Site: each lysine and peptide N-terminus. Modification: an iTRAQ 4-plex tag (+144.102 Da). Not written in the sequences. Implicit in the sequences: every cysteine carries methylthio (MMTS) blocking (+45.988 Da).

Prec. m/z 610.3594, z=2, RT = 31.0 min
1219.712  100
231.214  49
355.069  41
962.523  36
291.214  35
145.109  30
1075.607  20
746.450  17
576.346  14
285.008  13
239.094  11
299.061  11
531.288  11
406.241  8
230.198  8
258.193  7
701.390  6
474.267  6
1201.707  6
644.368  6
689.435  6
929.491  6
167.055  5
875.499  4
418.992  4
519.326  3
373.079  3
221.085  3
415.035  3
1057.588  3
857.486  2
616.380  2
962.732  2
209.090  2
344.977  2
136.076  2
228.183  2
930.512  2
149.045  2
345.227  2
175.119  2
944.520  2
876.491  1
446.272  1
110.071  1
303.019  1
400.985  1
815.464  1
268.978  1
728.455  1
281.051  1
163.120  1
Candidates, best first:
1) ISEGLGLDK, probability 0.99
Formula: C48[13C]6H94N12[15N]2O17; Calculated mass: 1218.7063 Da; Precursor error: -1.7 ppm; Bonds covered: 8 of 8
Peak identities: {"tag ion": 145.109, "a(1)": 230.198, "b(1)": 258.193, "y(1)": 291.214, "b(2)": 345.227, "y(2)": 406.241, "a(3)": 446.272, "b(3)": 474.267, "y(3)": 519.326, "b(4)": 531.288, "y(4)": 576.346, "a(5)": 616.380, "b(5)": 644.368, "y(5)": 689.435, "b(6)": 701.390, "y(6)": 746.450, "y(7)-H2O": 857.486, "y(7)": 875.499, "y(8)-H2O": 944.520, "y(8)": 962.523, "parent": 1219.712}

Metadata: Species listed for the study: Triticum aestivum and Triticum turgidum subsp. durum. Sample details: material: wholemeal flour (grain); extract: total extractable protein (50% 1-propanol, Tris-HCl, DTT), tryptic peptides; itraq mix: control cultivar (114, 116) and ATI-silenced line (115, 117). The enzyme used for digestion was trypsin. What were the spectra measured on? Q Exactive HF.